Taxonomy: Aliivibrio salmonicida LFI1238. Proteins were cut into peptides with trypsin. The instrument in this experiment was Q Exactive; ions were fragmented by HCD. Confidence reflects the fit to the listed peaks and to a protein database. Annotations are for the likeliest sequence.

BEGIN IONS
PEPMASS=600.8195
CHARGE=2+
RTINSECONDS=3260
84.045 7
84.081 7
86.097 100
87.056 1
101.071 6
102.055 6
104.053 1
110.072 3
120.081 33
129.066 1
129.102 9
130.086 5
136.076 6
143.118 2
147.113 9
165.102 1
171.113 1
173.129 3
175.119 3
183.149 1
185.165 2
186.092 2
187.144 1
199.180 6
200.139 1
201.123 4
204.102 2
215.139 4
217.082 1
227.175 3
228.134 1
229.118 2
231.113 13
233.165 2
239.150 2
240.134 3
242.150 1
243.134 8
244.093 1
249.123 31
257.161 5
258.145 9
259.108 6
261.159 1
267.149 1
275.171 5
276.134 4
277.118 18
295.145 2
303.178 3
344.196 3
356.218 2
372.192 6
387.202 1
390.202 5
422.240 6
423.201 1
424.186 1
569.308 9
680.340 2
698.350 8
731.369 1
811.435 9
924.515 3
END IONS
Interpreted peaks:
imm. E-H2O: 84.045
imm. K-NH3: 84.081
imm. L/I: 86.097
imm. Q: 101.071
a1: 102.055
imm. F: 120.081
y1-H2O: 129.102
y1-NH3: 130.086
y1: 147.113
internal IL-CO: 199.180
internal LE-CO: 215.139
internal IL: 227.175
internal FI-CO: 233.165
internal LE: 243.134
a2: 249.123
y2-H2O: 257.161
y2-NH3: 258.145
b2-H2O: 259.108
internal FI: 261.159
internal FF-CO: 267.149
y2: 275.171
internal FQ: 276.134
b2: 277.118
internal FF: 295.145
internal ILE: 356.218
b3-H2O: 372.192
b3: 390.202
y3: 422.240
internal FFQ: 423.201
internal EFF: 424.186
y4: 569.308
y5-H2O: 680.340
y5: 698.350
y6: 811.435
y7: 924.515
Top hit: EFILEFFQK
Assignment confidence: confident
Chemical formula: C60H85N11O15; Monoisotopic mass: 1199.6227 Da; Precursor mass error: +1.5 ppm; Explained intensity: 82%; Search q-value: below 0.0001; Protein: Ribonuclease R (rnr, B6EMP8); Species: Aliivibrio salmonicida; Measured neutral mass: 1199.624 Da